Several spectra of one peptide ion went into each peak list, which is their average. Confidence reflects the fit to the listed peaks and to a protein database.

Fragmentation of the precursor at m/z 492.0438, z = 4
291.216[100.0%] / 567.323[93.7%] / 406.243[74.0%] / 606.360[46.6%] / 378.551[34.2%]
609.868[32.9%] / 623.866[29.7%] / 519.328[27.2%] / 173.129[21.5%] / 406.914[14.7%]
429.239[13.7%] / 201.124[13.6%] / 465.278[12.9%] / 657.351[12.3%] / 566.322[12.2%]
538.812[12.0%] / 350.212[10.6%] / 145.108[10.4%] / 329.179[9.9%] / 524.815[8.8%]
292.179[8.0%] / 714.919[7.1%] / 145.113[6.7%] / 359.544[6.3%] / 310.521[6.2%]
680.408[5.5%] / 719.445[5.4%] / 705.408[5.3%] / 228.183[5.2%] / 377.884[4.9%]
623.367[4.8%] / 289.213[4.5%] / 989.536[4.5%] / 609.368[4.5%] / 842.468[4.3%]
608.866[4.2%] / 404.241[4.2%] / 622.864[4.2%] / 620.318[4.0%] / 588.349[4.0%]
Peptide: (+144.10)-FHLDK(+144.10)FGILSLDK(+144.10) (prob. 0.99)
Bond coverage: 11 of 12
Explained peaks:
145.108  whole tag
173.129  internal LS-CO
201.124  internal LS
291.216  y1
292.179  b1
310.521  b5³⁺
329.179  b4²⁺
359.544  b6³⁺
378.551  b7³⁺
406.243  y2
429.239  b2
465.278  b5²⁺
519.328  y3
538.812  b6²⁺
567.323  b7²⁺
588.349  y4-H2O
606.360  y4
623.866  b8²⁺
657.351  b4
680.408  b9²⁺
714.919  b10-H2O²⁺
719.445  y5

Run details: Species of origin: Plasmodium falciparum. Fragmented by HCD.